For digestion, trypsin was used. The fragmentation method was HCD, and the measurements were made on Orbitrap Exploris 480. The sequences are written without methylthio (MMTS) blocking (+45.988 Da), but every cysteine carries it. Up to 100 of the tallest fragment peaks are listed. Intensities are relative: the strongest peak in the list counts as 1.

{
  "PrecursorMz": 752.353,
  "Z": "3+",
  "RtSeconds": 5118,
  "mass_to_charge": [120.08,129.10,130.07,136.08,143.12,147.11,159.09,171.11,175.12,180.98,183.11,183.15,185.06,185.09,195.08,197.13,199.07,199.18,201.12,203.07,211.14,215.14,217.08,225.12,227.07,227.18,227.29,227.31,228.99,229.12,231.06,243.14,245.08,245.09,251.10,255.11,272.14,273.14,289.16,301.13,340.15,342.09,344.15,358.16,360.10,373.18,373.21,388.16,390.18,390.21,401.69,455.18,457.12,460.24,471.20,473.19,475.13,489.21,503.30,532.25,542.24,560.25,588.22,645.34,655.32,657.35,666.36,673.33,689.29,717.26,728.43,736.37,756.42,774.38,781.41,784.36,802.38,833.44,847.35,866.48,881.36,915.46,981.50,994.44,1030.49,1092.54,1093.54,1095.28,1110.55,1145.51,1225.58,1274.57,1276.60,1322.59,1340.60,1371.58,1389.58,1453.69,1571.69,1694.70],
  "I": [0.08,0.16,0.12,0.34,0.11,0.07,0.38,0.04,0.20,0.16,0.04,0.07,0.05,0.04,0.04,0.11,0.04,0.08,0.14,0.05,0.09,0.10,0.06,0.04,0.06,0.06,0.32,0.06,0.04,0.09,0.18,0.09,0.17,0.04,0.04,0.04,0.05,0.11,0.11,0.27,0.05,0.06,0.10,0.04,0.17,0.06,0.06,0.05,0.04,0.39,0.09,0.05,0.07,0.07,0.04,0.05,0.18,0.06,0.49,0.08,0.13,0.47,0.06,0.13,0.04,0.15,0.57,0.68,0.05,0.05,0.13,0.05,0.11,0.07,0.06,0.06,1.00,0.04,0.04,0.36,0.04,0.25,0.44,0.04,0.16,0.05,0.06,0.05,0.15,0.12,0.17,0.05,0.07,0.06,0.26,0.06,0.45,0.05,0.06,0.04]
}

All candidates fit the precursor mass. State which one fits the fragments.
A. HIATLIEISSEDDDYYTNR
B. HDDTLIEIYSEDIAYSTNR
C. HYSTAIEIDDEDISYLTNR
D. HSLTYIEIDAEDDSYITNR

Answer: C
A count of matched b and y ions gives 3 for A, 3 for B, 23 for C and 5 for D.

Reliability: 0.99
What each peak is:
- y1 +R, 175.12
- y2 +N, 289.16
- y3 +T, 390.21
- y4 +L, 503.30
- y5 +Y, 666.36
- y7 +IS, 866.48
- y8 +D, 981.50
- y9 +E, 1110.55
- y10 +D, 1225.58
- y11 +D, 1340.60
- y12 +I, 1453.69
- b2 +HY, 301.13
- b3 +S, 388.16
- b4 +T, 489.21
- b5 +A, 560.25
- b6 +I, 673.33
- b7 +E, 802.38
- b7++, 401.69
- b8 +I, 915.46
- b9 +D, 1030.49
- b10 +D, 1145.51
- b11 +E, 1274.57
- b12 +D, 1389.58
- y2-NH3, 272.14
- y3-NH3, 373.18
- y6-NH3, 736.37
- y9-H2O, 1092.54
- y11-H2O, 1322.59
- b4-H2O, 471.20
- b5-H2O, 542.24
- b6-H2O, 655.32
- b7-H2O, 784.36
- b12-H2O, 1371.58
- b14-H2O, 1571.69
- a2, 273.14
- a5, 532.25
- a6, 645.34
- a7, 774.38
- internal IS-H2O, 183.11
- internal LT-H2O, 197.13
- internal IS, 201.12
- internal DD-CO, 203.07
- internal LT, 215.14
- internal DE-CO, 217.08
- internal IE-H2O, 225.12
- internal DE-H2O, 227.07
- internal ID, 229.12
- internal DD, 231.06
- internal IE, 243.14
- internal DE, 245.08
- internal YS, 251.10
- internal EID-H2O, 340.15
- internal DDE-H2O, 342.09
- internal IDD, 344.15
- internal EID, 358.16
- internal DDE, 360.10
- internal STAI, 373.21
- internal EIDD, 473.19
- internal DDED, 475.13
- imm Y, 136.08
- y9-H2O iso1, 1093.54